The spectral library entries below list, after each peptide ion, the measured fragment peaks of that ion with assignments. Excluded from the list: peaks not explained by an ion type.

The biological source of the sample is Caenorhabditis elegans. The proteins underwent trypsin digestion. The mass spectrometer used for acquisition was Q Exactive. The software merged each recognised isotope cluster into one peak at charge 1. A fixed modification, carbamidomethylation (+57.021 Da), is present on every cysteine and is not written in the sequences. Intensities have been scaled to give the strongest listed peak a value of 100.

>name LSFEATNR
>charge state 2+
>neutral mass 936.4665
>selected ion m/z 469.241
173.129 = 44 (a2)
175.120 = 16 (y1)
201.123 = 28 (b2)
249.124 = 9 (int. FE-CO)
277.118 = 7 (int. FE)
390.212 = 9 (y3)
461.245 = 79 (y4)
548.265 = 4 (b5)
572.279 = 8 (y5-H2O)
590.288 = 56 (y5)
737.357 = 100 (y6)
806.379 = 7 (y7-H2O)
824.389 = 77 (y7)
//
Probability correct: 99%